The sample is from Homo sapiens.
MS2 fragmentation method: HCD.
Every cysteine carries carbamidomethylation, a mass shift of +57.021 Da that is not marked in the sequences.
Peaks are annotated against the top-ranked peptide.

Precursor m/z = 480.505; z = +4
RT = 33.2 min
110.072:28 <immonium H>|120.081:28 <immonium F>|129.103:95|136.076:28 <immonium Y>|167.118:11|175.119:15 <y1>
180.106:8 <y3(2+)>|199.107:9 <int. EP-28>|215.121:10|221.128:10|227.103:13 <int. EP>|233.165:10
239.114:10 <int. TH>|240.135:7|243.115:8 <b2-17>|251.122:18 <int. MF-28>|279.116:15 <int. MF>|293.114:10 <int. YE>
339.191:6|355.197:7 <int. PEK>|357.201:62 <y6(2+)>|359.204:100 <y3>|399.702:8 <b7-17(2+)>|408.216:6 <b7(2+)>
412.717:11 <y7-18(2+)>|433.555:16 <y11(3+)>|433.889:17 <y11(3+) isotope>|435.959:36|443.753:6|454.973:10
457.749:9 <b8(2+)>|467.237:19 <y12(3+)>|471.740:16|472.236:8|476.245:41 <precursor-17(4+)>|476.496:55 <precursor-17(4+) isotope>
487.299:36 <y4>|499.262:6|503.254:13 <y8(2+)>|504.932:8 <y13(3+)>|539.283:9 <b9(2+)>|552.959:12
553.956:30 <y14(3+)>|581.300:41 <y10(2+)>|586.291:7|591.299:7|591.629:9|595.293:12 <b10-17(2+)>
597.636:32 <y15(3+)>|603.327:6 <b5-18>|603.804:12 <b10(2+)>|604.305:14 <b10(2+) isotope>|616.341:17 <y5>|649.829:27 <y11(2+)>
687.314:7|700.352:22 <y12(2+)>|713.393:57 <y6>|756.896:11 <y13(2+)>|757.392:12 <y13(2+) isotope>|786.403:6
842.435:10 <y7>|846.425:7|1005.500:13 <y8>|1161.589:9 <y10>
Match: KMFITHGVYEPEKPSR
ID confidence: firm, 99%
Molecular formula: C87H135N23O24S | Monoisotopic mass: 1917.9771 Da | Share of listed intensity explained: 77% | Bonds covered: 14 of 15 | Protein match: Fanconi anemia group M protein (FANCM, Q8IYD8) | Stretches of unproven order: P14-S15